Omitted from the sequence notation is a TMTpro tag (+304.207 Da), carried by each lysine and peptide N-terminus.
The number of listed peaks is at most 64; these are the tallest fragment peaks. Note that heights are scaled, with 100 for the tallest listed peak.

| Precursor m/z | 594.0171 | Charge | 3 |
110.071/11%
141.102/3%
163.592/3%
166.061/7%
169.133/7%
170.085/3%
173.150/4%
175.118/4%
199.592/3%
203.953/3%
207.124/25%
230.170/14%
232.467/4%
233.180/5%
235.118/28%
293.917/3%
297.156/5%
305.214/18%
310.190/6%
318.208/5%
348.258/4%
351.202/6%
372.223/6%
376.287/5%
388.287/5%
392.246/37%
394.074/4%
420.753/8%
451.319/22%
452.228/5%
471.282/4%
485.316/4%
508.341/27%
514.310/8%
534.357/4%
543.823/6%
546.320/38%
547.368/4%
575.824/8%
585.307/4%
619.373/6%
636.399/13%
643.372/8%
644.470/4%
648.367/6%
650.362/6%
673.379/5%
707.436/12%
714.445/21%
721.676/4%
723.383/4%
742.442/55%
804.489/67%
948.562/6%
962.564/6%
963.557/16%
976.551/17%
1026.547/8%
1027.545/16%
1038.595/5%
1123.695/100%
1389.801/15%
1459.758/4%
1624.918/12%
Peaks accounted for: y5 = 804.49; b5 = 742.44; b3 = 546.32; b1 = 392.25; int(PH) = 235.12; y2 = 508.34; int(PH-CO) = 207.12; y1 = 451.32; a5 = 714.45; intact tag = 305.21; b7 = 976.55; y3 = 636.40; y4 = 707.44; immonium H = 110.07; b4 = 643.37; y3-NH3++ = 310.19; int(PGPV) = 351.20; a7 = 948.56; y3-NH3 = 619.37; int(PAQ) = 297.16; y7 = 1038.60; y6++ = 471.28
Top candidate: SPGPVPHPAQGK (0.99)
Chemical formula: C68[13C]14H132N18[15N]4O21 | Calculated monoisotopic mass: 1779.0288 Da | Matched intensity: 56% | Cleavages seen: 10 of 11 | Protein match: Calpain-3 (Capn3, Q64691) | Position in protein: 19-30 | Organism: Mus musculus | Neutral mass: 1779.029 Da

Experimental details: Species: Mus musculus. Experimental condition: strain: C57BL/6J; genotype: wild type; mixed in run: ages 6, 15, 24 and 30 months. Digestion of the proteins employed trypsin. The mass spectrometer used for acquisition was Orbitrap Fusion Lumos.